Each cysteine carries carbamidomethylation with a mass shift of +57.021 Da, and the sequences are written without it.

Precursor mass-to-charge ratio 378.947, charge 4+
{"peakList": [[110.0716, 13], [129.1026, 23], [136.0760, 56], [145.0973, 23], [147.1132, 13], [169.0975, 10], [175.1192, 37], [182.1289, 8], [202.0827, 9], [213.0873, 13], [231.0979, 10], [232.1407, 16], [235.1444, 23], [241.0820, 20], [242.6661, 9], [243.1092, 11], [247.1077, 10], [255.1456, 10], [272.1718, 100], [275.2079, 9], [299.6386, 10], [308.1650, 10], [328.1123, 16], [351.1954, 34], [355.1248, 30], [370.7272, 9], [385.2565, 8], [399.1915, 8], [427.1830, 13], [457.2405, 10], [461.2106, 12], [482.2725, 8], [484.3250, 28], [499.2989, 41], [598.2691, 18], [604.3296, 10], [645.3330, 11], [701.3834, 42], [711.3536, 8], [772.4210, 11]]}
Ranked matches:
  PGHQTPALIHNDGR (prob. 0.85)
Mods: none; Elemental formula: C64H101N23O20; Calculated mass: 1511.7593 Da; Intensity explained: 15%; Cleavages seen: 5 of 13; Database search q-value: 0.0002; Precursor neutral mass: 1511.759 Da; Termini: one end was not made by the enzyme; Order not shown by the fragments: P1-L8, N11-D12
Fragment ions: 110.07 -> H immonium, 175.12 -> y1, 232.14 -> y2, 299.64 -> y5++, 461.21 -> y4, 598.27 -> y5, 711.35 -> y6

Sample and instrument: The sample is from Moorella thermoacetica ATCC 39073. Experimental condition: strain: ATCC 39073. Peptides were generated by digestion with trypsin. Tandem mass spectra were obtained on Orbitrap Fusion Lumos by means of HCD fragmentation.